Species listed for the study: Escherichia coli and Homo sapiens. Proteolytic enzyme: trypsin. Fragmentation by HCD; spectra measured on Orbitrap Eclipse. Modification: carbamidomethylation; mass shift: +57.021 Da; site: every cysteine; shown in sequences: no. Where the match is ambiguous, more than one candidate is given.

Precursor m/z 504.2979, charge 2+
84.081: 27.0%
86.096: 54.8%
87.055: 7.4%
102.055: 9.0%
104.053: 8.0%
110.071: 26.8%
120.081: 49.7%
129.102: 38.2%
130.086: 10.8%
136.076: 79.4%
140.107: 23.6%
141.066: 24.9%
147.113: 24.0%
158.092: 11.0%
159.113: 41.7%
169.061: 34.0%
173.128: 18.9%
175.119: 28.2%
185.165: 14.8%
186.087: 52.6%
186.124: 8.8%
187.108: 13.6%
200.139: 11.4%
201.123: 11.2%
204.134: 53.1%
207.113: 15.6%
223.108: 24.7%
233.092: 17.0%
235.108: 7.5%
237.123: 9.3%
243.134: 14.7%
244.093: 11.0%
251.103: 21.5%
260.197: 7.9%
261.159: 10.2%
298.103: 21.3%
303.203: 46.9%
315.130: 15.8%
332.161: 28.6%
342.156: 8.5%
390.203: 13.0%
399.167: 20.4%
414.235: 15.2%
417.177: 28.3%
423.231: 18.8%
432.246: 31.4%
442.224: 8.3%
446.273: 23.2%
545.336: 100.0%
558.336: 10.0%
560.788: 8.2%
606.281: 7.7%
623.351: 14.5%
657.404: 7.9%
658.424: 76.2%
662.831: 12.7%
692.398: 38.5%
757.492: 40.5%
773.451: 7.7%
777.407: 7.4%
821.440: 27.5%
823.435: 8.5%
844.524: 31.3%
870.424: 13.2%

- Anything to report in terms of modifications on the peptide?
  No, there is none to report.

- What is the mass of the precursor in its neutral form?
  1006.581 Da, which is the difference m/z − 1.00728 multiplied by 2.

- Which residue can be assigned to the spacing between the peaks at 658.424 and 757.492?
  The spacing of 99.068 matches valine (V), whose residue mass is 99.068.

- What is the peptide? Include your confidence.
    SYVLERIK: 0.95

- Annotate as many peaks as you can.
  147.113 y1+, 260.197 y2+, 545.336 y4+, 658.424 y5+, 757.492 y6+, 251.103 b2+, 129.102 y1-H2O+, 130.086 y1-NH3+, 233.092 b2-H2O+, 332.161 b3-H2O+, 223.108 a2+, 84.081 imm(K-NH3), 86.096 imm(L/I), 102.055 imm(E), 136.076 imm(Y)
Further peaks fit a co-eluting peptide: ANEFLEVGK [z=2] - 186.087 b2+, 204.134 y2+, 303.203 y3+, 315.130 b3+, 432.246 y4+, 692.398 y6+, 821.440 y7+